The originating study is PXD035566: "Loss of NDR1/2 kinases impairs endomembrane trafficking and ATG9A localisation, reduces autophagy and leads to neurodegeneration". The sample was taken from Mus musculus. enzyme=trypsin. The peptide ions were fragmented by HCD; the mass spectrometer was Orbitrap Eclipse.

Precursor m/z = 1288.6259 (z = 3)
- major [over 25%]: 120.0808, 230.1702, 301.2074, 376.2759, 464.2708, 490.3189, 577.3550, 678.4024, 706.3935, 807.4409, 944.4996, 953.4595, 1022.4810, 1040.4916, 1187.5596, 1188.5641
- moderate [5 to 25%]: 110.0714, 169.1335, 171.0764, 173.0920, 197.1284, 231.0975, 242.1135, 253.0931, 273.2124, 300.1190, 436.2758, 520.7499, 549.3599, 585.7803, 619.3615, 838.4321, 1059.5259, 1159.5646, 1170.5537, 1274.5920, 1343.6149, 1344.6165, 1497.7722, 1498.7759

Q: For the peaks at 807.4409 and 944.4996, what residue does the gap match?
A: Subtraction gives 137.0587, which matches the residue mass of histidine (H) (137.0589).

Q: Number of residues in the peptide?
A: Residue count: 31.

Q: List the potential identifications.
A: (tmt)-AYITC(cam)DSFSSATESTAANIFPVLEDHTSENK(tmt), probability 99%

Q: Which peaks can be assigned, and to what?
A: [(230.17, "whole tag"), (464.27, "b2"), (577.36, "b3"), (953.46, "b6"), (1040.49, "b7"), (120.08, "immonium F"), (678.40, "b4"), (301.21, "b1"), (706.39, "y4"), (1022.48, "b7-H2O"), (807.44, "y5"), (1188.56, "y8"), (944.50, "y6"), (490.32, "y2"), (376.28, "y1"), (1187.56, "b8"), (273.21, "a1"), (436.28, "a2"), (197.13, "internal-PV"), (1274.59, "b9"), (169.13, "internal-PV-CO"), (838.43, "b5"), (549.36, "a3"), (1159.56, "a8"), (110.07, "immonium H"), (619.36, "y3"), (1059.53, "y7"), (1498.78, "y11 13C"), (1170.55, "y8-H2O"), (231.10, "internal-TE"), (1497.77, "y11"), (253.09, "internal-DH"), (1344.62, "b10-H2O 13C"), (1343.61, "b10-H2O"), (173.09, "internal-AT"), (585.78, "y8-H2O++")]

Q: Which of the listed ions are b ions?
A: b1, b2, b3, b4, b5, b6, b7, b8 and b9.

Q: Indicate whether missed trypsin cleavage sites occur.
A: It has none.